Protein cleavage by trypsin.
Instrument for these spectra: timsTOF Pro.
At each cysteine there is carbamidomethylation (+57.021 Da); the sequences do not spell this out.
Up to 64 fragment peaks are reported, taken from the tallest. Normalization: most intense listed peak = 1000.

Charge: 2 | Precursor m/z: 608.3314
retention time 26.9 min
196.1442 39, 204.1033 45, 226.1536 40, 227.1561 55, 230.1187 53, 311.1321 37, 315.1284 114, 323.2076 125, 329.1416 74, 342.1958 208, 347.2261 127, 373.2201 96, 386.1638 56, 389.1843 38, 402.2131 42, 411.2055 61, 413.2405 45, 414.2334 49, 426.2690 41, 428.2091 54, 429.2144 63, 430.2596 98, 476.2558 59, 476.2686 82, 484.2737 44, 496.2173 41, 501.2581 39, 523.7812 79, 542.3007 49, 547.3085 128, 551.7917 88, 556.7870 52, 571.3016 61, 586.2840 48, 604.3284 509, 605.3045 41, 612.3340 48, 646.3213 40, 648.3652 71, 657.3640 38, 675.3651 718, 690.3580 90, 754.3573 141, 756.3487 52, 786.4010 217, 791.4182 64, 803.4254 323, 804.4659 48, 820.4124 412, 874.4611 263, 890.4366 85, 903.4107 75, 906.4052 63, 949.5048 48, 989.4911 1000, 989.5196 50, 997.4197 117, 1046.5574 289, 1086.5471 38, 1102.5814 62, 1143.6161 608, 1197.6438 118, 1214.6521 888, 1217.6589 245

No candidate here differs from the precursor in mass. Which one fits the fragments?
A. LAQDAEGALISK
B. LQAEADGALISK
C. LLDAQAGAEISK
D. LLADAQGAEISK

LLDAQAGAEISK, labeled C.

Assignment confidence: 99%
Explained peaks: {"DAQ internal": 315.13, "b3": 342.20, "y3": 347.23, "DAQA internal": 386.16, "y8++": 402.21, "b4": 413.24, "y9-NH3++": 429.21, "y4": 476.27, "y5": 547.31, "y11++": 551.79, "y6": 604.33, "b6": 612.33, "y7-H2O": 657.36, "y7": 675.37, "y8-NH3": 786.40, "y8": 803.43, "y9": 874.46, "y10": 989.49, "y11": 1102.58}